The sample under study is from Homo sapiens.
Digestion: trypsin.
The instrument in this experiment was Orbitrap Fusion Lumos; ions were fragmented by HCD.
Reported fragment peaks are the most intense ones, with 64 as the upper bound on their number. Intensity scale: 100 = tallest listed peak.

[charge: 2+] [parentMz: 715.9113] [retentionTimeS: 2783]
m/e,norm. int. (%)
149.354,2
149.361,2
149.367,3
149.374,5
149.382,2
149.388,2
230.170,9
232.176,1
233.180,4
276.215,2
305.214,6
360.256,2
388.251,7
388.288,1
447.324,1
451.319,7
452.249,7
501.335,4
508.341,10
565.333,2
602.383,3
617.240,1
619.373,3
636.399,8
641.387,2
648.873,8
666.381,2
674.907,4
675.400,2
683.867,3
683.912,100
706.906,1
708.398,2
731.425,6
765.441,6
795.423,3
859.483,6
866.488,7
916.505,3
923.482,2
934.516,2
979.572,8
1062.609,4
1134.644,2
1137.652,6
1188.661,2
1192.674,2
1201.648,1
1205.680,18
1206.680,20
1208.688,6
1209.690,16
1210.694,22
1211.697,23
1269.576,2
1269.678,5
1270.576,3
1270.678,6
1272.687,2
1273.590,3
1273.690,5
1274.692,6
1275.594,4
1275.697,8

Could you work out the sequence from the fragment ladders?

The neutral mass is 1429.808 Da for the 2+ precursor at m/z 715.9113.

With water plus a proton (19.018) as the starting point, the y ladder from the C-terminus reads:
y1 451.319: +432.301 = K(+304.21)
y2 508.341: +57.022 = G
y3 636.399: +128.058 = Q
y4 765.441: +129.042 = E
y5 866.488: +101.047 = T
y6 979.572: +113.084 = L/I
Between the last y ion and the whole peptide (MH+): 451.24 = M(+15.99) with the terminal +304.21

b series, reading in from the N-terminus, initial value a proton (1.007):
b1 452.249: +451.242 = M(+15.99) with the terminal +304.21
b2 565.333: +113.084 = L/I
b3 666.381: +101.048 = T
b4 795.423: +129.042 = E
b5 923.482: +128.059 = Q
Last b ion to MH+ minus water: 489.32 = tentatively G + K(+304.21), order unknown

[+304.2071]-M[+15.9949]LTEQGK[+304.2071] matches; calculated mass 1429.810 Da. Caveat: nothing in these steps tells L from I.

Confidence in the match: near certain, 99%
Peak labels:
* 451.32 = y_1
* 508.34 = y_2
* 636.40 = y_3
* 765.44 = y_4
* 866.49 = y_5
* 979.57 = y_6
* 452.25 = b_1
* 565.33 = b_2
* 666.38 = b_3
* 795.42 = b_4
* 923.48 = b_5
* 619.37 = y_3-NH3
* 501.34 = b_2-CH4SO
* 602.38 = b_3-CH4SO
* 731.43 = b_4-CH4SO
* 859.48 = b_5-CH4SO
* 916.51 = b_6-CH4SO
* 683.91 = parent-CH4SO²⁺
* 706.91 = parent-H2O²⁺
* 305.21 = cleaved tag